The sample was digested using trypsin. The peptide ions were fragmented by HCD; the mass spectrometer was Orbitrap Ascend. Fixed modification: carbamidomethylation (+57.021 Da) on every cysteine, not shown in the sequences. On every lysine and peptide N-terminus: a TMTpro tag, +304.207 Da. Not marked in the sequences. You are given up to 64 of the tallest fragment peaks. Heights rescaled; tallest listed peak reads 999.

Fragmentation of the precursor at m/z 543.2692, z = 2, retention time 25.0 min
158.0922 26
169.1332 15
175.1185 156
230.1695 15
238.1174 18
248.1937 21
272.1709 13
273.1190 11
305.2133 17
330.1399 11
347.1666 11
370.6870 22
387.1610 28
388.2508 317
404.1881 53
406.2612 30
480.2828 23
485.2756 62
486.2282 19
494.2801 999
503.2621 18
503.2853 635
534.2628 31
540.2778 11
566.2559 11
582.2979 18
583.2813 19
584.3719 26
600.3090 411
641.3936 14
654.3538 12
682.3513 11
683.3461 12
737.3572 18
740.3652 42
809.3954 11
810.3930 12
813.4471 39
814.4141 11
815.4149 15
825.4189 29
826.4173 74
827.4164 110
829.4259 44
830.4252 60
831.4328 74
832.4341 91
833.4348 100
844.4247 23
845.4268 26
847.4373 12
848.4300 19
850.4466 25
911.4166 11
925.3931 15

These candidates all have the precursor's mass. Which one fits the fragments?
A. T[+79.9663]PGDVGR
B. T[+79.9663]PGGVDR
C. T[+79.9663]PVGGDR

The answer is T[+79.9663]PVGGDR, option C.

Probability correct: 0.99
Interpreted peaks:
- 494.2801: p-H3PO4^2+
- 600.3090: y6
- 175.1185: y1
- 404.1881: y4
- 813.4471: b6-H3PO4
- 534.2628: p-H2O^2+
- 387.1610: y4-NH3
- 158.0922: y1-NH3
- 584.3719: b3-H3PO4
- 583.2813: b2
- 486.2282: b1
- 582.2979: y6-H2O
- 305.2133: tag ion
- 641.3936: b4-H3PO4
- 654.3538: a3
- 347.1666: y3
- 330.1399: y3-NH3
- 273.1190: y2-NH3
- 911.4166: b6
- 682.3513: b3